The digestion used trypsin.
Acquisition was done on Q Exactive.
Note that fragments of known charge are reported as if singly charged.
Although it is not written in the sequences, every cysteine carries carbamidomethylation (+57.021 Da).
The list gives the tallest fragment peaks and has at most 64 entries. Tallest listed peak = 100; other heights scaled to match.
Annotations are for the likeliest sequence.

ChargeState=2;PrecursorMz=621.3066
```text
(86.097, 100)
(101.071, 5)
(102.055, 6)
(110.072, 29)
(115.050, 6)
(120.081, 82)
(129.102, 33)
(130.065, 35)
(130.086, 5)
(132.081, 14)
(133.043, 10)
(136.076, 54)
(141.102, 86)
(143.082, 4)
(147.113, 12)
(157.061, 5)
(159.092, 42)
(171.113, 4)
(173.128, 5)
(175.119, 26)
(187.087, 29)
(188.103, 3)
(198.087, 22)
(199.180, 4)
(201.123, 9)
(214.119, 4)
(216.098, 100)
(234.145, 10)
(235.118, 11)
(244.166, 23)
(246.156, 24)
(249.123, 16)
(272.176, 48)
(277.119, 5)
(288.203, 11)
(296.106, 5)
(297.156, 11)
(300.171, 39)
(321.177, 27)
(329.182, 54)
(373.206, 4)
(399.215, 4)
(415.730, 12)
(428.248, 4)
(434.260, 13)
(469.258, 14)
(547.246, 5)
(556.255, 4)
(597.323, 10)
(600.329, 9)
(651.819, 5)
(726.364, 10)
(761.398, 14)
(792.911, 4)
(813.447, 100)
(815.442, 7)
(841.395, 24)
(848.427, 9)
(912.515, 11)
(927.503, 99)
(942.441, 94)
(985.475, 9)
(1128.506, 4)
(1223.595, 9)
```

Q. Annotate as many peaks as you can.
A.
| m/z | ion |
|---|---|
| 86.097 | imm. L/I |
| 102.055 | imm. E |
| 129.102 | y1-H2O |
| 130.086 | y1-NH3 |
| 136.076 | imm. Y |
| 147.113 | y1 |
| 159.092 | imm. W |
| 234.145 | y2 |
| 272.176 | a2 |
| 300.171 | b2 |
| 321.177 | y3 |
| 434.260 | y4 |
| 556.255 | y9-NH3^2 |
| 597.323 | y5 |
| 726.364 | y6 |
| 841.395 | y7 |
| 942.441 | y8 |
| 1128.506 | y9 |

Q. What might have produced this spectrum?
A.
* LWTDEYLSSK (confidence 0.99)

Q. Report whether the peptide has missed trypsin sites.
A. Missed cleavages: none.

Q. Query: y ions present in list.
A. y1, y2, y3, y4, y5, y6, y7, y8 and y9.

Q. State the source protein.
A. JmjC domain-containing protein (NEMVEDRAFT_v1g245101, A7SGD8), residues 77 to 86.

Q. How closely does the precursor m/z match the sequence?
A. The error is +0.9 ppm relative to the theoretical m/z of 621.3061.